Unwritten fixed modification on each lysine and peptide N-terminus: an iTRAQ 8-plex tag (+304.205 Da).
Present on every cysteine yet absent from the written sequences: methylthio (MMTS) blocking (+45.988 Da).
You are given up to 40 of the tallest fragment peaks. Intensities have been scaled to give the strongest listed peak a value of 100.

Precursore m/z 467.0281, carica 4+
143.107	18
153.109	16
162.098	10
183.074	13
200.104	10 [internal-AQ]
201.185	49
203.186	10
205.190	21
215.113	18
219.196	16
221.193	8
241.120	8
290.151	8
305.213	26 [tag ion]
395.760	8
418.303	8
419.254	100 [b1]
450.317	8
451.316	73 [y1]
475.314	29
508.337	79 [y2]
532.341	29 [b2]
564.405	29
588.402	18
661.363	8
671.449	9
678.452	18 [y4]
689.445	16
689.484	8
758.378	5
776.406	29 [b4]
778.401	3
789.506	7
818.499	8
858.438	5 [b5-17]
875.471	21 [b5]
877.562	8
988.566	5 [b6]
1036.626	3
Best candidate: NIEDVIAQGIGK - confident, 99%
PTMs: only the fixed ones | Chemical formula: C68[13C]14H141N21[15N]2O25 | Monoisotopic mass: 1864.0879 Da | Mass error: -2.5 ppm | Intensity explained: 52% | Bond coverage: 8 of 11 | Protein's organism: Homo sapiens | Precursor neutral mass: 1864.083 Da | Residues the ladder does not order: E3-D4, A7-Q8, G9-I10

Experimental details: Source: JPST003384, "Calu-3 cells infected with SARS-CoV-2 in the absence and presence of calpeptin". The sample is from Homo sapiens. Sample details: strain: Calu-3; material: cells. Enzyme: trypsin. Acquired on TripleTOF 5600.